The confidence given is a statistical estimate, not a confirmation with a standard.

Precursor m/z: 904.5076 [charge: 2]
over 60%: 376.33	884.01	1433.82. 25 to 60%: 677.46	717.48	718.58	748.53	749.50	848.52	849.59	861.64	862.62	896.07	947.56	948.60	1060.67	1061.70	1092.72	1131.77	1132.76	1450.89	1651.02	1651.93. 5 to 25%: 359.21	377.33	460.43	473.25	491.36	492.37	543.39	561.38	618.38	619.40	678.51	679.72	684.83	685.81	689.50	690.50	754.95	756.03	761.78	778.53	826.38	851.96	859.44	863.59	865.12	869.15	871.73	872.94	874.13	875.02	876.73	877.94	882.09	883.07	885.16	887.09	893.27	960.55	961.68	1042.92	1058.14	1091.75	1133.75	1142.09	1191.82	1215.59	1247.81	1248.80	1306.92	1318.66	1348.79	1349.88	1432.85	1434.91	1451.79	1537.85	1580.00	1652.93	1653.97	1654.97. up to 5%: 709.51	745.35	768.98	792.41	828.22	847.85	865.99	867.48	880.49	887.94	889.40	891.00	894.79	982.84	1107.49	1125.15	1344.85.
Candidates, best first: {"[TMT6plex]-ETTGVMVLAWDK[TMT6plex]": "99%"}
PTMs: a TMT 6/10/11-plex tag on the N-terminus and a TMT 6/10/11-plex tag on K12; Molecular formula: C76[13C]8H136N16[15N]2O23S; Intensity explained: 33%; Backbone bonds with an ion: 11 of 11; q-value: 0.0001; Protein: Pseudouridylate synthase RPUSD4, mitochondrial (RPUSD4, Q96CM3); Residues: 155-166; Precursor neutral mass: 1807.001 Da; Residues the ladder does not order: none
Peak labels:
  359.21 b1
  376.33 y1
  377.33 y1 13C
  460.43 b2
  491.36 y2
  492.37 y2 13C
  543.39 b3-H2O
  561.38 b3
  618.38 b4
  619.40 b4 13C
  677.46 y3
  678.51 y3 13C
  689.50 a5
  717.48 b5
  748.53 y4
  848.52 b6
  861.64 y5
  947.56 b7
  960.55 y6
  961.68 y6 13C
  1060.67 b8
  1091.75 y7
  1131.77 b9
  1247.81 y9
  1348.79 y10
  1432.85 b11

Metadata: The sample material stems from Homo sapiens. Recorded for this sample: run type: fraction series; strain: Jurkat; material: cells; health: T-cell acute lymphoblastic leukemia cell line; time: 4 hours; tmt channels: vehicle (DMSO) x3, ALV1 1 µM, ALV2 1 µM; fraction: 17. Digestion enzyme: trypsin. These are CID spectra acquired on Orbitrap Fusion Lumos. Fragments were measured at unit resolution, so match them within 0.5 m/z.